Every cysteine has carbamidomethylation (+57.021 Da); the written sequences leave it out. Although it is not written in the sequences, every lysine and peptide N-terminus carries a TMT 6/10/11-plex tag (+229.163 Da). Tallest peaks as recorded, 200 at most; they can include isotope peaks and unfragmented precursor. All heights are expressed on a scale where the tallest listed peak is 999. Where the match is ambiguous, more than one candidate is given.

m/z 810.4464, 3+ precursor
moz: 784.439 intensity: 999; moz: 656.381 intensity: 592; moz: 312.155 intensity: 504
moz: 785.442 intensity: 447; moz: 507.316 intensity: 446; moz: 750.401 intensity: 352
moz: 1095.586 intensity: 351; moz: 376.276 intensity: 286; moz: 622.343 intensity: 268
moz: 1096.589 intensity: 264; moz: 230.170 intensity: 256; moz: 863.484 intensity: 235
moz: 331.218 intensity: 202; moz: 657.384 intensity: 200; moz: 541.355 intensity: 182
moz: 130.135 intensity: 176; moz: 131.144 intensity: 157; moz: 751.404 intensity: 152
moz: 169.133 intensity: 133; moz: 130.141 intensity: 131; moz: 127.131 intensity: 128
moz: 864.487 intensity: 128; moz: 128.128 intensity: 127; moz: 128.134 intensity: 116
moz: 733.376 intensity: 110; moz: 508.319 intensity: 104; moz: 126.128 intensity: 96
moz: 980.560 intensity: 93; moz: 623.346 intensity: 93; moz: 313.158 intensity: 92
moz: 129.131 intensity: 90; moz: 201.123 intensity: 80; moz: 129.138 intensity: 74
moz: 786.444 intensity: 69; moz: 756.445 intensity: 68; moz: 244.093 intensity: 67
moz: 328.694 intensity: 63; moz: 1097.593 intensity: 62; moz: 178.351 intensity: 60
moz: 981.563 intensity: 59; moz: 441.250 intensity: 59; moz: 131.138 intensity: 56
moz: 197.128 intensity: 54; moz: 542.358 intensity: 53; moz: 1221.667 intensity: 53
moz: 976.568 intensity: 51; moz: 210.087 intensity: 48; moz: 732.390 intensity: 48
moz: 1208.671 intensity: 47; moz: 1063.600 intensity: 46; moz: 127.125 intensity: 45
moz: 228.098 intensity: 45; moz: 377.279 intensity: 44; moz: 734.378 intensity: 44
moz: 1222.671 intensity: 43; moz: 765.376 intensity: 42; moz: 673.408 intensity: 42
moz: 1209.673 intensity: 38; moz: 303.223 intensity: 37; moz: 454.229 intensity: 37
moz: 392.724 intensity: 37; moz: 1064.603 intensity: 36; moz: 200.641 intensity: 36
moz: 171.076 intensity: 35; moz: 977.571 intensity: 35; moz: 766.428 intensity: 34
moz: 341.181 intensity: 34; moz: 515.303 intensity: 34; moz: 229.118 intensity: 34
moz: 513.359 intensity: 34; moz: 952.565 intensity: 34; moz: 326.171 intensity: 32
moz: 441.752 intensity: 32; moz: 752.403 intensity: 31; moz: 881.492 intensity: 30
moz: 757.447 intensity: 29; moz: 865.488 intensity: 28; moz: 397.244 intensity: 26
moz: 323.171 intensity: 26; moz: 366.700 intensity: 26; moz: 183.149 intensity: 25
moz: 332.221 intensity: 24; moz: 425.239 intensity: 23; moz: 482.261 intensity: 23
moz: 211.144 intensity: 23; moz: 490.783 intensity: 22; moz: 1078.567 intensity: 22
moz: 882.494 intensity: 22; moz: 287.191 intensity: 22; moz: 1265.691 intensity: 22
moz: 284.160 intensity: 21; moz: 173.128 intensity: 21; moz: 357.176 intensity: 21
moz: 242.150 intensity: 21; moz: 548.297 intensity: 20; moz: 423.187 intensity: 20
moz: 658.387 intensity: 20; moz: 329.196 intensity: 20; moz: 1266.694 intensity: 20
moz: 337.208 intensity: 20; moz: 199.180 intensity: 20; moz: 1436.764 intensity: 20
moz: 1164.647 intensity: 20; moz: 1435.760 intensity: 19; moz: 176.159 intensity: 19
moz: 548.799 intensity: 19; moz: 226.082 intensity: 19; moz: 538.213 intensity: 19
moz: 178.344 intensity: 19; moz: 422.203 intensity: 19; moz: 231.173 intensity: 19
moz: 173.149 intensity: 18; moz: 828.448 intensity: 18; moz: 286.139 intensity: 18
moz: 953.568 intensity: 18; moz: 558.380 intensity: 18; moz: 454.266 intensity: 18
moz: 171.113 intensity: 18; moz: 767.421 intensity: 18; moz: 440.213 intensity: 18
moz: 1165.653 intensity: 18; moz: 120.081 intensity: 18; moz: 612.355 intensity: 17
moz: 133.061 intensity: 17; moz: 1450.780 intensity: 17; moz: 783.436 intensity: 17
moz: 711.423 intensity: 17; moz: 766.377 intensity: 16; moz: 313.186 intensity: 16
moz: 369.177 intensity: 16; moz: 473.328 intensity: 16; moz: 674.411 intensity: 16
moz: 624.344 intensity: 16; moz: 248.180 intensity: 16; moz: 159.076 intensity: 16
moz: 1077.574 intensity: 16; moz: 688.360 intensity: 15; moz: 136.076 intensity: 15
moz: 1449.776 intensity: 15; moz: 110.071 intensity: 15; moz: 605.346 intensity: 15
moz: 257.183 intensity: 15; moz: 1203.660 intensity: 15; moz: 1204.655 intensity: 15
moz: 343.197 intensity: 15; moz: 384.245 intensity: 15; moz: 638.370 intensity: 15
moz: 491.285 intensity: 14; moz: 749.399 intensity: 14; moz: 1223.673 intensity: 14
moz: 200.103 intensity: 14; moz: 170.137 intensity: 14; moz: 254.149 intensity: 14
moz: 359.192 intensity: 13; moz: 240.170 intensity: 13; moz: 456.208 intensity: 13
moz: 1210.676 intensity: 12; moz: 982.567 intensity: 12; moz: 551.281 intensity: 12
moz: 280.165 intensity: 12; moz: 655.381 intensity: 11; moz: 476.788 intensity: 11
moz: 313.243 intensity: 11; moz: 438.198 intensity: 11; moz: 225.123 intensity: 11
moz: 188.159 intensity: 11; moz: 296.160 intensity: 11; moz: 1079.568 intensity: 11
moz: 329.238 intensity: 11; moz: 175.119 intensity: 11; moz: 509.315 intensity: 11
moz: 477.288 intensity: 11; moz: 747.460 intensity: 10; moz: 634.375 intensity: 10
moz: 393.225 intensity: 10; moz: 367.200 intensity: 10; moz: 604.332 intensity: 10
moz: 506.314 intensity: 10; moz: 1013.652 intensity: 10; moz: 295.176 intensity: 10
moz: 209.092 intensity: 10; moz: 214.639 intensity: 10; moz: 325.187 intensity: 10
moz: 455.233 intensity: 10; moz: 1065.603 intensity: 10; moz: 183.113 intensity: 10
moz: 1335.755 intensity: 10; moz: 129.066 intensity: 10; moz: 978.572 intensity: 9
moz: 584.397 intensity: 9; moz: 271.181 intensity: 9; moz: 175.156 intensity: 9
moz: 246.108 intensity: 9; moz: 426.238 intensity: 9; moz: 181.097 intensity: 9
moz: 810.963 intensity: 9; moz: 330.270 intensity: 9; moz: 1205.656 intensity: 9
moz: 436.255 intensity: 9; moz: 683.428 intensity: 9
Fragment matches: 126.128 tag reporter | 127.125 tag reporter | 127.131 tag reporter | 128.128 tag reporter | 128.134 tag reporter | 129.131 tag reporter | 129.138 tag reporter | 130.135 tag reporter | 130.141 tag reporter | 131.138 tag reporter | 131.144 tag reporter | 159.076 internal GT | 169.133 internal PV-CO | 170.137 internal PV-CO 13C | 171.113 internal IG | 173.128 internal SL-CO | 183.113 internal SL-H2O | 183.149 internal PL-CO | 197.128 internal PV | 201.123 internal SL | 211.144 internal PL | 228.098 internal GTS-H2O | 229.118 internal LD | 230.170 intact tag | 231.173 intact tag 13C | 242.150 internal IQ | 244.093 internal DQ | 246.108 internal GTS | 286.139 internal DIG | 303.223 a1 | 312.155 internal PVD | 313.158 internal PVD 13C | 325.187 internal QPV | 326.171 internal PLD | 331.218 b1 | 332.221 b1 13C | 357.176 internal LDQ | 359.192 internal IGTS | 366.700 y4-H2O++ | 367.200 y4-H2O++ 13C | 376.276 y1 | 377.279 y1 13C | 425.239 internal PVDI | 440.213 internal DQPV | 454.229 internal PLDQ | 455.233 internal PLDQ 13C | 482.261 internal PVDIG | 507.316 y2 | 508.319 y2 13C | 513.359 a3 | 541.355 b3 | 542.358 b3 13C | 551.281 internal PLDQP | 604.332 y3-H2O | 622.343 y3 | 623.346 y3 13C | 624.344 y3 13C2 | 638.370 b4-H2O | 656.381 b4 | 657.384 b4 13C | 658.387 b4 13C2 | 732.390 y4-H2O | 733.376 y4-NH3 | 734.378 y4-NH3 13C | 750.401 y4 | 751.404 y4 13C | 752.403 y4 13C2 | 756.445 a5 | 757.447 a5 13C | 766.428 b5-H2O | 784.439 b5 | 785.442 b5 13C | 786.444 b5 13C2 | 863.484 y5 | 864.487 y5 13C | 865.488 y5 13C2 | 881.492 b6 | 882.494 b6 13C | 952.565 a7 | 953.568 a7 13C | 976.568 y6 | 977.571 y6 13C | 978.572 y6 13C2 | 980.560 b7 | 981.563 b7 13C | 982.567 b7 13C2 | 1063.600 y7 | 1064.603 y7 13C | 1065.603 y7 13C2 | 1077.574 b8-H2O | 1078.567 b8-NH3 | 1079.568 b8-NH3 13C | 1095.586 b8 | 1096.589 b8 13C | 1097.593 b8 13C2 | 1164.647 y8 | 1165.653 y8 13C | 1203.660 y9-H2O | 1204.655 y9-H2O 13C | 1205.656 y9-H2O 13C2 | 1208.671 b9 | 1209.673 b9 13C | 1210.676 b9 13C2 | 1221.667 y9 | 1222.671 y9 13C | 1223.673 y9 13C2 | 1265.691 b10 | 1266.694 b10 13C | 1435.760 b12-H2O | 1436.764 b12-H2O 13C | 1449.776 y11 | 1450.780 y11 13C
Hits:
#1 TPLDQPVDIGTSLIQDMK	99%
Mods: only the fixed ones
Elemental formula: C101[13C]8H183N23[15N]2O34S
Error: -4.7 ppm
Matched intensity: 86%
Cleavages seen: 16 of 17
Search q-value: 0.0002
Measured neutral mass: 2428.317 Da
Stretches of unproven order: P2-L3

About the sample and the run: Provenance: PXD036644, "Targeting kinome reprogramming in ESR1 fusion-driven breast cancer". Organisms in this study: Homo sapiens and Mus musculus. The study profiles proteome, phosphoproteome and enriched kinome of estrogen receptor-positive breast cancer patient-derived xenograft tumors, including ESR1 fusion-driven models, to find kinase reprogramming that could be targeted. Tumors were compared in multiplexed TMT experiments with deep fractionation and by targeted kinobead assays. Cleaved with trypsin. The spectra come from LTQ Orbitrap, and fragmentation was by HCD.